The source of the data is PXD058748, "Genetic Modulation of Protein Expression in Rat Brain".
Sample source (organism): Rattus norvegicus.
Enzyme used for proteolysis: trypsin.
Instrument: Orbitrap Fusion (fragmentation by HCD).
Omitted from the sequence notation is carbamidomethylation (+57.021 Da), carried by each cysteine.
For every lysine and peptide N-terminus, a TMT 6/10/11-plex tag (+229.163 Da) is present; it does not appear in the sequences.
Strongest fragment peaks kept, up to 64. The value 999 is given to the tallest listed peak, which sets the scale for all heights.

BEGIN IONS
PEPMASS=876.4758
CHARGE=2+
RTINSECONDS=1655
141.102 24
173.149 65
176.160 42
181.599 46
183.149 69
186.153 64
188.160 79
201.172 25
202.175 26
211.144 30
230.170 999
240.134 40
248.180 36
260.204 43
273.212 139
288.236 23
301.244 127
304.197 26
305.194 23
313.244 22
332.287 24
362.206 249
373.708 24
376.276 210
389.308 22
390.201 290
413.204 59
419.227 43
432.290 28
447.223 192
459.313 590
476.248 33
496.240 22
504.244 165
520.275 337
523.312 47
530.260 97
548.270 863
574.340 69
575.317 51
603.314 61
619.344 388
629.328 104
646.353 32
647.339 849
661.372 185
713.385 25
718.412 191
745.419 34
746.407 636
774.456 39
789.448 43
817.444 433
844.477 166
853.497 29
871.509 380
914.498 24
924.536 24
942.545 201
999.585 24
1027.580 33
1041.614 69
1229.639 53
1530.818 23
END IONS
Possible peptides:
  CGTVVAPISDM(ox)K (0.99)
PTMs: oxidation on M11
Chemical formula: C69[13C]8H132N16[15N]2O23S2
Error: +0.4 ppm
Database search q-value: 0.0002
Taxon: Rattus norvegicus
Peaks accounted for: 230.170 intact tag, 548.270 b3, 647.339 b4, 746.407 b5, 459.313 y2-CH4SO, 817.444 b6, 619.344 a4, 871.509 y6-CH4SO, 520.275 a3, 390.201 b1, 362.206 a1, 376.276 y1, 942.545 y7-CH4SO, 447.223 b2, 718.412 a5, 661.372 y4-CH4SO, 844.477 precursor-CH4SO²⁺, 629.328 b4-H2O, 530.260 b3-H2O, 1041.614 y8-CH4SO, 574.340 y3-CH4SO, 183.149 internal PI-CO, 413.204 internal PISD, 1229.639 b10, 523.312 y2, 419.227 a2, 789.448 a6, 774.456 y5-CH4SO, 1027.580 b8, 211.144 internal PI, 999.585 a8, 914.498 b7